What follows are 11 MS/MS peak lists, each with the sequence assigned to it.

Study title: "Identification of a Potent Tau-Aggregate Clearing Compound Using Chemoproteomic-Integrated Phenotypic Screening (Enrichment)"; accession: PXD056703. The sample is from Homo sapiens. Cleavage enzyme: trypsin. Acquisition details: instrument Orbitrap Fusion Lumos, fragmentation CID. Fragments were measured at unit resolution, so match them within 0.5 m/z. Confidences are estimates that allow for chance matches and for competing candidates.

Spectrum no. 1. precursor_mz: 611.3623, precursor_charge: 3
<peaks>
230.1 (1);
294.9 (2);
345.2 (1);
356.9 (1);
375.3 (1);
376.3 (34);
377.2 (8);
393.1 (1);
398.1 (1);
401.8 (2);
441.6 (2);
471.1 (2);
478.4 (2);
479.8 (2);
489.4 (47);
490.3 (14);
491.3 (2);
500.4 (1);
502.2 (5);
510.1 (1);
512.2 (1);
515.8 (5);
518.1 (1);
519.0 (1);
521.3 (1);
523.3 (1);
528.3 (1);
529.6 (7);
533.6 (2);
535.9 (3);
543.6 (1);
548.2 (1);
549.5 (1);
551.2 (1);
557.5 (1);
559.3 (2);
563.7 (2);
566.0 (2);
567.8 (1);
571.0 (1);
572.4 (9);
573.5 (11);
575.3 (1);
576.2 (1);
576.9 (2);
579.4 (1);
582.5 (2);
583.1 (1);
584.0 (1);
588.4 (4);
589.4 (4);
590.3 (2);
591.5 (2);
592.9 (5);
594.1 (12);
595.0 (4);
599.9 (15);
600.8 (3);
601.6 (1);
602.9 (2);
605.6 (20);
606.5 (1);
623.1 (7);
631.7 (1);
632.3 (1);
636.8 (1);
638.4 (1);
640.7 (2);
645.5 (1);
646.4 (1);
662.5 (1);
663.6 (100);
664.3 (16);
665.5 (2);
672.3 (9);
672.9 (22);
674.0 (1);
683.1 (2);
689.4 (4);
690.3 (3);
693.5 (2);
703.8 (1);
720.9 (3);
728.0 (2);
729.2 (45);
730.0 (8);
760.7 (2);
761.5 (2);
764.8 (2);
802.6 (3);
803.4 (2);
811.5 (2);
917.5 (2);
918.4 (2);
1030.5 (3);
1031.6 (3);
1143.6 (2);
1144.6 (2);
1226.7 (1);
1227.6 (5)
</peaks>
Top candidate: IPVDTYNNILTVLK[TMT6plex]
Confidence: near certain, 99%
Modifications: a TMT 6/10/11-plex tag on K14
Elemental formula: C82[13C]4H143N18[15N]O24
Species: Homo sapiens
Labelled peaks: [(663.6, "b12-18^2+"), (489.4, "y2"), (729.2, "b13^2+"), (376.3, "y1"), (605.6, "prec-18^3+"), (490.3, "y2 isotope"), (572.4, "b10^2+ or y8^2+"), (672.3, "b12^2+ or b6-17"), (377.2, "y1 isotope"), (1227.6, "b11-17"), (588.4, "y3"), (1030.5, "b9"), (802.6, "y5"), (917.5, "b8"), (401.8, "y5^2+"), (918.4, "b8 isotope")]

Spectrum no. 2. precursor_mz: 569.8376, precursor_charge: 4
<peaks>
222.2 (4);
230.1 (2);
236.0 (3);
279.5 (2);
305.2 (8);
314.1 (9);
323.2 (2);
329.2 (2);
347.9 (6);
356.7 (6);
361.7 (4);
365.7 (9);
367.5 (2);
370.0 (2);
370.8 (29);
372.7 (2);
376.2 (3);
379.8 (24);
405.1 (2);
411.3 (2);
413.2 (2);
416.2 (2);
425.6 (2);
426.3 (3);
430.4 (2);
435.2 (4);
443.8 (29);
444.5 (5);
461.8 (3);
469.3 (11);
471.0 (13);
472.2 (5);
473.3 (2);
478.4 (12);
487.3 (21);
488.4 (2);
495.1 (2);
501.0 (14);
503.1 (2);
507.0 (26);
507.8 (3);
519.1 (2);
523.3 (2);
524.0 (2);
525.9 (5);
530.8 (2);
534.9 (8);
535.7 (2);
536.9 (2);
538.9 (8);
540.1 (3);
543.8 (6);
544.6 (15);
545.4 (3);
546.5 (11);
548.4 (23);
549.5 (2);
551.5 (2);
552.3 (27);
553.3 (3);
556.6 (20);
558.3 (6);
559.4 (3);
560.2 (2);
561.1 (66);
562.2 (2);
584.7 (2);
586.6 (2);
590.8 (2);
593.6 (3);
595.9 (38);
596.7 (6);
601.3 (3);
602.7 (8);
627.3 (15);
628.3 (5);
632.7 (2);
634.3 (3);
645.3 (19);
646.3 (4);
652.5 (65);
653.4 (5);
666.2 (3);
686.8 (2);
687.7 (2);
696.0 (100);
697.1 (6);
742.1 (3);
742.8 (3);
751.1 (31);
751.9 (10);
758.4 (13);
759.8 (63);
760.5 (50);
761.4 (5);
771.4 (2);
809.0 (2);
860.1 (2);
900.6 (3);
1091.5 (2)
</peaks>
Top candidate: K[TMT6plex]ISSIQSIVPALEIANAHR
Confidence: very likely, 95%
Modifications: a TMT 6/10/11-plex tag on K1
Elemental formula: C98[13C]4H175N28[15N]O29
Species: Homo sapiens
Labelled peaks: [(696.0, "y13^2+"), (652.5, "y12^2+"), (759.8, "y14^2+"), (595.9, "y11^2+"), (751.1, "y14-18^2+"), (443.8, "b6^2+"), (507.0, "y14^3+"), (379.8, "b5^2+"), (487.3, "b7^2+"), (645.3, "b4"), (627.3, "b4-18"), (758.4, "b5"), (546.5, "y10^2+"), (558.3, "b3"), (646.3, "b4 isotope"), (559.4, "b3 isotope"), (860.1, "y16^2+")]

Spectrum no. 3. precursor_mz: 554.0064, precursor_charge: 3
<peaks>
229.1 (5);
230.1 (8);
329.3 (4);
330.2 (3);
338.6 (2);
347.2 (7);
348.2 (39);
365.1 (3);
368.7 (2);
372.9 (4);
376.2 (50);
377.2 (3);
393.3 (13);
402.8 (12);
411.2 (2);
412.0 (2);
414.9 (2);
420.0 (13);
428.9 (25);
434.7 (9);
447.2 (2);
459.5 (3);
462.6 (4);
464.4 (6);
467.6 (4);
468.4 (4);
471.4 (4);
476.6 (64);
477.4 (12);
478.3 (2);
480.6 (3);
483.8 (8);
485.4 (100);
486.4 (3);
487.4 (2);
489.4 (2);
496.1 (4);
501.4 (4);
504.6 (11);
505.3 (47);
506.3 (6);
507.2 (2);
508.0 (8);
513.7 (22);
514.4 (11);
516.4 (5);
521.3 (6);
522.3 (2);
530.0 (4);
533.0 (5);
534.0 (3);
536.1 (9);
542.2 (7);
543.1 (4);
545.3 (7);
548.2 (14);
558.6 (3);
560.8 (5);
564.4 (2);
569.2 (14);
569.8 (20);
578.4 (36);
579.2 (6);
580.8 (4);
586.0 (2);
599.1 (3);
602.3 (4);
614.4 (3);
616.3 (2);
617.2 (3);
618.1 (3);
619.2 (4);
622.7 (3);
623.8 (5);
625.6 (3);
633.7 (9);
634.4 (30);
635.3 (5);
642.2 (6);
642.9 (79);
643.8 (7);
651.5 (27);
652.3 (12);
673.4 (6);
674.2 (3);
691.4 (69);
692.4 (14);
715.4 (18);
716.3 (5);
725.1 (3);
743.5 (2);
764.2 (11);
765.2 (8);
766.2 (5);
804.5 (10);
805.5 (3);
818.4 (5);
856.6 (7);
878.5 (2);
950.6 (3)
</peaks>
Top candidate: K[TMT6plex]ATVNLLGEEK[TMT6plex]
Confidence: very likely, 90%
Runners-up: [TMT6plex]-KATVNLLGEEK[TMT6plex] [long shot, 5%]
The fragments leave the site open.
Modifications: a TMT 6/10/11-plex tag on K1 and a TMT 6/10/11-plex tag on K11
Elemental formula: C68[13C]8H132N16[15N]2O22
Species: Homo sapiens
Labelled peaks, assuming the first: [(485.4, "b7^2+"), (642.9, "b10^2+"), (691.4, "y4"), (476.6, "b7-18^2+"), (376.2, "y1"), (505.3, "y2"), (578.4, "b9^2+"), (634.4, "y3"), (428.9, "b6^2+"), (513.7, "b8^2+"), (569.8, "b9-17^2+ or b9-18^2+"), (692.4, "y4 isotope"), (548.2, "prec-18^3+"), (420.0, "b6-18^2+"), (402.8, "y5^2+"), (804.5, "y5"), (856.6, "b6"), (506.3, "y2 isotope"), (673.4, "y4-18"), (635.3, "y3 isotope"), (377.2, "y1 isotope"), (805.5, "y5 isotope"), (674.2, "y4-18 isotope"), (743.5, "b5")]

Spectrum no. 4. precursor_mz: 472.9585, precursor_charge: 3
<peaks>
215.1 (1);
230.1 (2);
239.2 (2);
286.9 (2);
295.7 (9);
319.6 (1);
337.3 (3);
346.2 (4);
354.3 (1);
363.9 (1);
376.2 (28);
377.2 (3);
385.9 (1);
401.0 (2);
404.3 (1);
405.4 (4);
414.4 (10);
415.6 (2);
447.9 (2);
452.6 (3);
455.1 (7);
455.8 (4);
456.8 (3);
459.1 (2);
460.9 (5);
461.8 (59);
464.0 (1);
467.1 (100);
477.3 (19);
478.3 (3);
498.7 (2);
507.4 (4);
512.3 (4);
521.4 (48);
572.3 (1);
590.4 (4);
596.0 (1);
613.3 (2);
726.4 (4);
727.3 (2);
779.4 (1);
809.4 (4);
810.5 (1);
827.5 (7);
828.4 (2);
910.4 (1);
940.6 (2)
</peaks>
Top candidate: RVLDELTLTK[TMT6plex]
Confidence: near certain, 99%
Modifications: a TMT 6/10/11-plex tag on K10
Elemental formula: C60[13C]4H114N15[15N]O19
Species: Homo sapiens
Labelled peaks: [(461.8, "b8-18^2+"), (521.4, "b9^2+"), (376.2, "y1"), (477.3, "y2"), (414.4, "b7^2+"), (295.7, "y3^2+"), (827.5, "b7"), (590.4, "y3"), (726.4, "b6"), (346.2, "y4^2+"), (512.3, "b9-18^2+"), (405.4, "b7-18^2+"), (809.4, "b7-18"), (478.3, "y2 isotope"), (377.2, "y1 isotope"), (828.4, "b7 isotope"), (940.6, "b8"), (613.3, "b5"), (727.3, "b6 isotope"), (810.5, "b7-18 isotope")]

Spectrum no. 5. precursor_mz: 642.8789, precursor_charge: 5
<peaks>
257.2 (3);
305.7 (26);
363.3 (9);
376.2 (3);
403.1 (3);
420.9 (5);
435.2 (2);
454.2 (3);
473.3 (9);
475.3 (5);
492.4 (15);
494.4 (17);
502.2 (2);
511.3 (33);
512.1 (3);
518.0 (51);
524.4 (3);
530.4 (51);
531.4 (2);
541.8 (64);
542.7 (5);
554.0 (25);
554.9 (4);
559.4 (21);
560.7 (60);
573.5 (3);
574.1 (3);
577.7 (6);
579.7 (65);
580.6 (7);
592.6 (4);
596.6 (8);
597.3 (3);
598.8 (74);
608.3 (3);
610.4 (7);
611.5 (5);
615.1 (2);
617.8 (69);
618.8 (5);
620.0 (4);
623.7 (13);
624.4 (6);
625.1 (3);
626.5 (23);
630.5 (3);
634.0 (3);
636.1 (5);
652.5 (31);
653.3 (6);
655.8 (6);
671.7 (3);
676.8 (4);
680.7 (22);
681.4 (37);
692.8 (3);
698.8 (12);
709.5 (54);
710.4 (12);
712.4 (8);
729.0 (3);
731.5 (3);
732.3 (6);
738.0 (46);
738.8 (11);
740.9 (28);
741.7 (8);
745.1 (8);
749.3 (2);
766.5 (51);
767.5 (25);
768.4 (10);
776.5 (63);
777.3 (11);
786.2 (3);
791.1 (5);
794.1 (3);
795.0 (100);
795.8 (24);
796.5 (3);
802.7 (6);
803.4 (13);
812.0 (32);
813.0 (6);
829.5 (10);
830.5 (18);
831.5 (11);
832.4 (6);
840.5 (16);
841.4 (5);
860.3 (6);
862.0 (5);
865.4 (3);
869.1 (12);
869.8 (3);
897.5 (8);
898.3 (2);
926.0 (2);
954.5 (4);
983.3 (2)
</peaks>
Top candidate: TDNAGDQHGGGGGGGGGAGAAGGGGGGENYDDPHK[TMT6plex]
Confidence: near certain, 99%
Modifications: a TMT 6/10/11-plex tag on K35
Elemental formula: C124[13C]4H189N44[15N]O53
Species: Homo sapiens
Labelled peaks: [(795.0, "y14^2+"), (776.5, "b20^2+"), (738.0, "y12^2+"), (812.0, "b21^2+"), (740.9, "b19^2+"), (305.7, "y3^2+"), (559.4, "y7^2+"), (830.5, "y15^2+"), (840.5, "y5 or b22^2+"), (623.7, "y8^2+"), (869.1, "b23^2+"), (363.3, "y4^2+"), (712.4, "b18^2+"), (897.5, "b24^2+"), (610.4, "y3"), (376.2, "y1"), (574.1, "b6")]

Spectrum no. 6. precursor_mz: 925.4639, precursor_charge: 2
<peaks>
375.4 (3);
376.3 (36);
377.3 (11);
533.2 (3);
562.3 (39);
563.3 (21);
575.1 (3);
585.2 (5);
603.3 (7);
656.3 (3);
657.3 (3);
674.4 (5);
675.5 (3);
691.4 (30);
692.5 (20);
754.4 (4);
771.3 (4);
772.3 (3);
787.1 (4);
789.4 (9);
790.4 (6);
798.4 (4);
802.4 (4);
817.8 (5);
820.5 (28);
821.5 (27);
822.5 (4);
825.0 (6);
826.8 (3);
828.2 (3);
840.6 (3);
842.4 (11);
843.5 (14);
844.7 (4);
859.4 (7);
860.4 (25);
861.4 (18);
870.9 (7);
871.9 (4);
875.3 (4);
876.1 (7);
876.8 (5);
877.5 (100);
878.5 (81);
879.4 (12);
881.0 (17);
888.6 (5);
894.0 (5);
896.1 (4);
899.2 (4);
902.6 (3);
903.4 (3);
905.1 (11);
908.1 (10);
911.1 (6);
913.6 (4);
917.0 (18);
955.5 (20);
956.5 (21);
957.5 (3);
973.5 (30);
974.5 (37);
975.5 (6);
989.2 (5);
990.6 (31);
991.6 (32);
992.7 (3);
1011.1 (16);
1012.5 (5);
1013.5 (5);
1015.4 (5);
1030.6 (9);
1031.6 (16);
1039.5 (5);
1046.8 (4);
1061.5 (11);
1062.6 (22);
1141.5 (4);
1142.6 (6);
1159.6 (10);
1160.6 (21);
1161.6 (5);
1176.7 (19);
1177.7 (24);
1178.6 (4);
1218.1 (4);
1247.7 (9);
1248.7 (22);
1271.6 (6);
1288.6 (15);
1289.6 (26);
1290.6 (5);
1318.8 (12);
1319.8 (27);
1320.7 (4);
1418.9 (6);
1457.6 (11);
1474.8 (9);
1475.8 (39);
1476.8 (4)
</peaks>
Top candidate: MATEVAADALGEEWK[TMT6plex]
Confidence: near certain, 99%
Modifications: a TMT 6/10/11-plex tag on K15
Elemental formula: C78[13C]4H129N18[15N]O27S
Species: Homo sapiens
Labelled peaks: [(877.5, "y5"), (562.3, "y2"), (376.3, "y1"), (990.6, "y6"), (973.5, "b10"), (691.4, "y3"), (820.5, "y4"), (860.4, "b9"), (955.5, "b10-18"), (1176.7, "y8"), (1288.6, "b13"), (1318.8, "y10"), (842.4, "b9-18"), (377.3, "y1 isotope"), (1061.5, "y7"), (1159.6, "b12 or y8-17"), (1474.8, "b14"), (789.4, "b8"), (1030.6, "b11"), (1247.7, "y9"), (603.3, "b6"), (790.4, "b8 isotope"), (585.2, "b6-18"), (1012.5, "b11-18"), (1141.5, "b12-18"), (771.3, "b8-18"), (802.4, "y4-18"), (656.3, "b7-18")]

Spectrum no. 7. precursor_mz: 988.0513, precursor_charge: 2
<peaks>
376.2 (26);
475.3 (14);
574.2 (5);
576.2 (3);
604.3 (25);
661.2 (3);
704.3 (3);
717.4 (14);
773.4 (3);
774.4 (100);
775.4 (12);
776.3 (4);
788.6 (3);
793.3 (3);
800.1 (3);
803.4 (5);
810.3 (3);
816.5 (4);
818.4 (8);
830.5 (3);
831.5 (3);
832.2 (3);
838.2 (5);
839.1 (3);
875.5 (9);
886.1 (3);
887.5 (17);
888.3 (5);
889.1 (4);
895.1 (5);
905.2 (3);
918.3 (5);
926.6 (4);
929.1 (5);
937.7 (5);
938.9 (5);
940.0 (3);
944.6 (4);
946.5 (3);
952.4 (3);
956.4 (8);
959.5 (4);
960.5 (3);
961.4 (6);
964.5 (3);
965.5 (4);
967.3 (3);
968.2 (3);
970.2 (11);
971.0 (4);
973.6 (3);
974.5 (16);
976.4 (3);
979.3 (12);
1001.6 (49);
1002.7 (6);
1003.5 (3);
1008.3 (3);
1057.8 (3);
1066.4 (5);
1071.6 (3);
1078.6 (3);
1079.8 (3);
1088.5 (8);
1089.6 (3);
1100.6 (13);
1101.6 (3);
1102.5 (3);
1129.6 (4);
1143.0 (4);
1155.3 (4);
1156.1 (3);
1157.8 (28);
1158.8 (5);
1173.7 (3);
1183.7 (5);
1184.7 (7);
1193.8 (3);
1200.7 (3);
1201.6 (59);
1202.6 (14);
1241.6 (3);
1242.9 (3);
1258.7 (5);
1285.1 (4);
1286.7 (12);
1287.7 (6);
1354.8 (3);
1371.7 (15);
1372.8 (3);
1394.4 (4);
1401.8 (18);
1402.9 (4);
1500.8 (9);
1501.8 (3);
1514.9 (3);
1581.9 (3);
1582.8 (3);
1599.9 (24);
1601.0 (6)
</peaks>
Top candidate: VVDFIDEGVNIGLEVK[TMT6plex]
Confidence: near certain, 99%
Modifications: a TMT 6/10/11-plex tag on K16
Elemental formula: C87[13C]4H148N19[15N]O28
Species: Homo sapiens
Labelled peaks: [(774.4, "y5"), (1201.6, "b11"), (1001.6, "y7"), (1157.8, "y9"), (376.2, "y1"), (604.3, "y3"), (1599.9, "b15"), (1401.8, "y11"), (887.5, "y6"), (974.5, "b9"), (1371.7, "b13"), (475.3, "y2"), (1202.6, "b11 isotope"), (717.4, "y4"), (1100.6, "y8"), (775.4, "y5 isotope"), (1286.7, "y10"), (979.3, "prec-18^2+"), (875.5, "b8"), (1500.8, "b14"), (1088.5, "b10"), (818.4, "b7"), (956.4, "b9-18"), (1002.7, "y7 isotope"), (1601.0, "b15 isotope"), (1287.7, "y10 isotope"), (1258.7, "b12"), (574.2, "b5"), (888.3, "y6 isotope"), (1158.8, "y9 isotope"), (1402.9, "y11 isotope"), (946.5, "a9"), (1089.6, "b10 isotope"), (1514.9, "y12"), (1501.8, "b14 isotope"), (1354.8, "b13-17"), (1241.6, "b12-17"), (1101.6, "y8 isotope"), (1581.9, "b15-18"), (1372.8, "b13 isotope")]

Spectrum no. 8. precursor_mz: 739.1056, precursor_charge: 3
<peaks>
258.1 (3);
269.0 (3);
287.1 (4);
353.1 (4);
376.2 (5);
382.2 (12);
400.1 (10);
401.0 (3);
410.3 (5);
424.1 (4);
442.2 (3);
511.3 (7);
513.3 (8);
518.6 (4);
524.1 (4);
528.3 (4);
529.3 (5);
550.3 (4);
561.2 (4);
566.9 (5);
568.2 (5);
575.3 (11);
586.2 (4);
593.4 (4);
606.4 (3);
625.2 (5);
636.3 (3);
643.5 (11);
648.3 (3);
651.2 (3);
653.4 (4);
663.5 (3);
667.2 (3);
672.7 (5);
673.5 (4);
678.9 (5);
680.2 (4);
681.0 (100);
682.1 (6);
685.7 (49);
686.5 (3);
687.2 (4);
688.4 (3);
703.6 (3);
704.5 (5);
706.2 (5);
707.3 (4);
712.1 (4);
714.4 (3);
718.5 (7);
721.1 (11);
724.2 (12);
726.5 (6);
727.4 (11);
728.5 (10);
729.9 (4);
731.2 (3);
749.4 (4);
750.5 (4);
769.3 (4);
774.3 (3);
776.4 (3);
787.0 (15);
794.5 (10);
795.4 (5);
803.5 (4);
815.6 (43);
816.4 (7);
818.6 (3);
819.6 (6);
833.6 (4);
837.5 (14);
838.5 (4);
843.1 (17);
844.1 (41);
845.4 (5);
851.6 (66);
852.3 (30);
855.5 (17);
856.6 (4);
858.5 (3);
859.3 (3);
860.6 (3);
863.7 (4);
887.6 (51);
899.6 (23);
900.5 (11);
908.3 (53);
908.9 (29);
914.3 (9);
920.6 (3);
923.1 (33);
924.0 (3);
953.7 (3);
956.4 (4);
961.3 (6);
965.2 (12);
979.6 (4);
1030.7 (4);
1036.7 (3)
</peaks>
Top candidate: GVTIASGGVLPNIHPELLAK[TMT6plex]
Confidence: near certain, 99%
Modifications: a TMT 6/10/11-plex tag on K20
Elemental formula: C98[13C]4H172N25[15N]O28
Species: Homo sapiens
Labelled peaks: [(681.0, "y10^2+"), (887.6, "y15^2+"), (815.6, "y13^2+"), (844.1, "y14^2+"), (923.1, "y16^2+"), (899.6, "y6"), (855.5, "b10"), (787.0, "y12^2+"), (837.5, "b10-18"), (575.3, "y8^2+"), (643.5, "b8"), (900.5, "y6 isotope"), (529.3, "b6"), (856.6, "b10 isotope"), (838.5, "b10-18 isotope"), (1036.7, "y7"), (258.1, "b3"), (442.2, "b5")]

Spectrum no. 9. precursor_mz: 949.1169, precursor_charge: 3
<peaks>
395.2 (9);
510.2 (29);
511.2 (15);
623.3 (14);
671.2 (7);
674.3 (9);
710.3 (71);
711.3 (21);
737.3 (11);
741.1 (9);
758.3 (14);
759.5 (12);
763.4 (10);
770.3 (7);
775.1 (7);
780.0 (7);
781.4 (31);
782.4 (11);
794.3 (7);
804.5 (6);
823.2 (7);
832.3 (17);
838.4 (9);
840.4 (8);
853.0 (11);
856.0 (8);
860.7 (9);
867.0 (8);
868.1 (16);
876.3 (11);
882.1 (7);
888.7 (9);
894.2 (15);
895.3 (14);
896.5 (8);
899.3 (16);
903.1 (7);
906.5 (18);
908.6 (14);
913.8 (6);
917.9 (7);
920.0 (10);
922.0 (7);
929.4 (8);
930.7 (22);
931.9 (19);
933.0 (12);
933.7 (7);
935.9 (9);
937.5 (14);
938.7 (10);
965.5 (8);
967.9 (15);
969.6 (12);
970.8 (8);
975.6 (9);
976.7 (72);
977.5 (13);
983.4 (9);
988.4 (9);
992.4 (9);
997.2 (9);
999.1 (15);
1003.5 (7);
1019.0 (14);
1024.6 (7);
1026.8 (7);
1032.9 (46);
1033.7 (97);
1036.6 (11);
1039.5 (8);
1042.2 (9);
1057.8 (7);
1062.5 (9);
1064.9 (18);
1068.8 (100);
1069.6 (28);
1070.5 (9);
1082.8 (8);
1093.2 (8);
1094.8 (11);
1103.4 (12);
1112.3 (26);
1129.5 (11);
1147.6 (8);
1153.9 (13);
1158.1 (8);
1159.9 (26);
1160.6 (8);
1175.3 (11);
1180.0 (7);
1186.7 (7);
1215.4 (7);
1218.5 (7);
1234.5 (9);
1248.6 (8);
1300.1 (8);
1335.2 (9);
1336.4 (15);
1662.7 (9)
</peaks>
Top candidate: [TMT6plex]-GFGFVTMTNYDEAAM[Oxidation]AIASLN[Deamidated]GYR
Confidence: very likely, 95%
Modifications: a TMT 6/10/11-plex tag on the N-terminus, oxidation on M15 and deamidation on N21
Elemental formula: C123[13C]4H190N29[15N]O40S2
Labelled peaks: [(1068.8, "b18^2+"), (976.7, "b16^2+"), (710.3, "y6"), (1032.9, "b17^2+"), (781.4, "y7"), (510.2, "y4"), (1112.3, "b19^2+"), (711.3, "y6 isotope"), (1336.4, "b23^2+"), (623.3, "y5"), (969.6, "b7"), (782.4, "y7 isotope"), (737.3, "b5"), (763.4, "y7-18"), (1662.7, "b13"), (838.4, "b6"), (395.2, "y3"), (888.7, "y16^2+"), (965.5, "y9")]

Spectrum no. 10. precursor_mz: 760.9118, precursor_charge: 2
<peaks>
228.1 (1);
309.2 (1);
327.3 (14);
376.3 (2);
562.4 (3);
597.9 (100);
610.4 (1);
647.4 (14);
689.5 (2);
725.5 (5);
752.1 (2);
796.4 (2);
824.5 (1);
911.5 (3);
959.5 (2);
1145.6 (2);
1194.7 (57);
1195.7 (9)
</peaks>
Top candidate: NLVPGESVYGEK[TMT6plex]
Confidence: near certain, 99%
Modifications: a TMT 6/10/11-plex tag on K12
Elemental formula: C65[13C]4H110N15[15N]O22
Species: Homo sapiens
Labelled peaks: [(597.9, "y9^2+"), (1194.7, "y9"), (327.3, "b3"), (647.4, "y10^2+"), (1195.7, "y9 isotope"), (725.5, "y4"), (562.4, "y3"), (911.5, "y6"), (959.5, "b9"), (376.3, "y1"), (1145.6, "b11"), (796.4, "b8"), (610.4, "b6"), (309.2, "b3-18"), (824.5, "y5")]

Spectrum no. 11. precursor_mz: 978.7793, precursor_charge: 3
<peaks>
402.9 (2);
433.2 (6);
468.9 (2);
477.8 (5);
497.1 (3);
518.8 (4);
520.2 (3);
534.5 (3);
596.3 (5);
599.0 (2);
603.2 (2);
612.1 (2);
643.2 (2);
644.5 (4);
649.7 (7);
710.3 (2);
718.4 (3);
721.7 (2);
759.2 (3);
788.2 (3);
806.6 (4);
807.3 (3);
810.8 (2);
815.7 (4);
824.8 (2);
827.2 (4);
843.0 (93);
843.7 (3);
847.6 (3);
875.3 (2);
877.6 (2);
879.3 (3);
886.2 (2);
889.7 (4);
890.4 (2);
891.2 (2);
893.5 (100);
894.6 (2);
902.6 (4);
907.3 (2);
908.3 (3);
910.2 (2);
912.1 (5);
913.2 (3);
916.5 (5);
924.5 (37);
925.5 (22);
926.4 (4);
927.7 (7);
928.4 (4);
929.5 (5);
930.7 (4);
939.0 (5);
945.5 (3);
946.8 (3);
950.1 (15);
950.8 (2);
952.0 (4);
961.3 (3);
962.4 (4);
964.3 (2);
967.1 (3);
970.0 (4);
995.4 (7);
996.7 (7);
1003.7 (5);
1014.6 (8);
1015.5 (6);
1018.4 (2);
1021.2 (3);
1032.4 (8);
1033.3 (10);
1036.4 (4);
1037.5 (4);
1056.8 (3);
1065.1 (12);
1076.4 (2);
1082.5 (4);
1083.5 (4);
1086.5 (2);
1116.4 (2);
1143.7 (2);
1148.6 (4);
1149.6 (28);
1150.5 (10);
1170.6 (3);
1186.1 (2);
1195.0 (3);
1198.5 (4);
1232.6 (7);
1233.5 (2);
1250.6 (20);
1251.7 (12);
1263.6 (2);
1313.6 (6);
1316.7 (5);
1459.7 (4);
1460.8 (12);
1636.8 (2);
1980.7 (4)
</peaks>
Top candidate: EVYEGEVTELTPC[Carbamidomethyl]ETENPM[Oxidation]GGYGK[TMT6plex]
Confidence: near certain, 99%
Modifications: carbamidomethylation on C13, oxidation on M19 and a TMT 6/10/11-plex tag on K24
Elemental formula: C122[13C]4H193N28[15N]O47S2
Species: Homo sapiens
Labelled peaks: [(893.5, "y14^2+"), (843.0, "y13^2+"), (1149.6, "b10"), (1250.6, "b11"), (950.1, "y15^2+"), (1065.1, "y17^2+"), (1150.5, "b10 isotope"), (1014.6, "y16^2+"), (1232.6, "b11-18"), (433.2, "y2"), (596.3, "y3"), (1036.4, "b9"), (1980.7, "b17"), (1233.5, "b11-18 isotope"), (907.3, "b8"), (1018.4, "b9-18"), (1636.8, "b14"), (710.3, "y5")]